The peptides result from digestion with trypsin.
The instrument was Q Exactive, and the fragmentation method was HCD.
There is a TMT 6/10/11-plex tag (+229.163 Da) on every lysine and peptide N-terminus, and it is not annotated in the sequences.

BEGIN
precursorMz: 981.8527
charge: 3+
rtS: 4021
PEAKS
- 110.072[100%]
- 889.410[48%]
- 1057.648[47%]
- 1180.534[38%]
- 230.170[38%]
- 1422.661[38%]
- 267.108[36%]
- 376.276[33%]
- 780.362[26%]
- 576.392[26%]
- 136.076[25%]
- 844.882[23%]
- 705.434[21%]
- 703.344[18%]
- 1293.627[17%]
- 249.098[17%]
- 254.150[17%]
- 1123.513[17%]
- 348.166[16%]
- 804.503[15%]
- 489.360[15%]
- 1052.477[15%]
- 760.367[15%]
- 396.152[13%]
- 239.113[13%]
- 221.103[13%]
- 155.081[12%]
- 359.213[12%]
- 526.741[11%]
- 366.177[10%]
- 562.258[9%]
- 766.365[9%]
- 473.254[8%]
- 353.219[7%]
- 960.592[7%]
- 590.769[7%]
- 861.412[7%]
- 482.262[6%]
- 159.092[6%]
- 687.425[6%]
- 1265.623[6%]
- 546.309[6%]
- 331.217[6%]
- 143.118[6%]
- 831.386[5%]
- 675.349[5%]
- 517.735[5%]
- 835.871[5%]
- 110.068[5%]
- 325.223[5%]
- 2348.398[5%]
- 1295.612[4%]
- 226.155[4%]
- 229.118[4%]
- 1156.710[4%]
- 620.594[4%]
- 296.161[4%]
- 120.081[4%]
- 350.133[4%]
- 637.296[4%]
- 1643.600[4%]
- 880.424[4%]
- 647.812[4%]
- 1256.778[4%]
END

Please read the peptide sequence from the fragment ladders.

At charge 3+, a precursor m/z of 981.8527 gives a neutral mass of 2942.536 Da.

y series (read from the C-terminus; start 19.018, water plus a proton):
y1 376.276: +357.258 = K(+229.16)
y2 489.360: +113.084 = L/I
y3 576.392: +87.032 = S
y4 705.434: +129.042 = E
y5 804.503: +99.069 = V
y 960.592: +156.089 = a gap that could be R, or G + V
y 1057.648: +97.056 = P
y 1156.710: +99.062 = V
Last y -> MH+ (whole peptide): 1786.83 = residues left unassigned

b ladder, read from the N-terminal end, beginning with a proton (1.007):
b1 359.213: +358.206 = E with the terminal +229.16
b2 473.254: +114.041 = N
b4 703.344: +230.090 = a gap that could be E + T, or M + V
b5 760.367: +57.023 = G
b6 889.410: +129.043 = E
b7 1052.477: +163.067 = Y
b8 1123.513: +71.036 = A
b9 1180.534: +57.021 = G
b10 1293.627: +113.093 = L/I
b11 1422.661: +129.034 = E

Given the precursor mass, the b ion at 1422.661 and the y ion at 1156.710 break bonds that are 365.18 apart: residues left unassigned

Together the steps give EN(230.090 Da)GEYAGLE(365.18 Da)VP(156.089 Da)VESLK, with each open stretch written as its mass. Any L could be I.

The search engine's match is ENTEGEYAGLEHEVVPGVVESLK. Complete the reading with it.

The gap of 230.090 is TE, calculated 230.090.
The gap of 365.18 is HEV, calculated 365.170.
The gap of 156.089 is GV, calculated 156.090.
Calculated mass 2942.528 Da; observed 2942.536 Da.

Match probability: 0.99
Ion assignments:
imm(H): 110.07
imm(Y): 136.08
internal-PG: 155.08
internal-EV: 229.12
tag ion: 230.17
internal-EH-28: 239.11
internal-EH-18: 249.10
internal-VPG: 254.15
internal-EH: 267.11
a1: 331.22
internal-HEV-18: 348.17
internal-GEY: 350.13
y4^2+: 353.22
b1: 359.21
internal-HEV: 366.18
y1: 376.28
internal-EHE: 396.15
b2: 473.25
internal-PGVVE: 482.26
y2: 489.36
a3: 546.31
y3: 576.39
a4: 675.35
y4-18: 687.43
b4: 703.34
y4: 705.43
b5: 760.37
b12^2+: 780.36
y5: 804.50
b13-18^2+: 835.87
b13^2+: 844.88
a6: 861.41
b6: 889.41
y7: 960.59
b7: 1052.48
y8: 1057.65
b8: 1123.51
y9: 1156.71
b9: 1180.53
a10: 1265.62
b10: 1293.63
b11: 1422.66